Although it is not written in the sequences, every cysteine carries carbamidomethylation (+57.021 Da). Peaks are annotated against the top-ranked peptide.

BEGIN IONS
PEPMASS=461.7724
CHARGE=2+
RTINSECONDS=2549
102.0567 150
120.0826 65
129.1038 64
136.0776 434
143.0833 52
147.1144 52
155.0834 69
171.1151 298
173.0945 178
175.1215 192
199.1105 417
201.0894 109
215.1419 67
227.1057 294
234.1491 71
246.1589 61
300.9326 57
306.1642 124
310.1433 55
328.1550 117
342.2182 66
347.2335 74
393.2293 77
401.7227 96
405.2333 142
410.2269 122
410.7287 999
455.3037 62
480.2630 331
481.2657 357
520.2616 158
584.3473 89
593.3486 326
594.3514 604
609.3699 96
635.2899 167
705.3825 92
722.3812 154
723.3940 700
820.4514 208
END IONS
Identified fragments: immonium Y at 136.0776, a2 at 173.0945, immonium E at 102.0567, b2 at 201.0894, y5 at 609.3699, y3 at 347.2335, y2 at 234.1491, y4-NH3(2+) at 215.1419, y1-H2O at 129.1038, y1 at 147.1144
Interpretation: AEIYVLSK [90%]
Modifications: none
Precursor error: +14.2 ppm
Matched intensity: 16%
Bond coverage: 5 of 7
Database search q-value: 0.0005
Measured neutral mass: 921.530 Da
Apparently also in the isolation window: TPELSFAR/2 at m/z 460.75, with y1 at 175.1215, b2 at 199.1105, y2 at 246.1589, b3 at 328.1550, y3 at 393.2293, y4 at 480.2630, y5 at 593.3486

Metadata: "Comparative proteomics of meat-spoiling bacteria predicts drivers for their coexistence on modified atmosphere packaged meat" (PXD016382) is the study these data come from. Experimental condition: material: bacterial cells; medium: meat simulation medium; time: exponential growth phase. The sample was digested using trypsin. Run on Q Exactive HF-X, fragmented with HCD.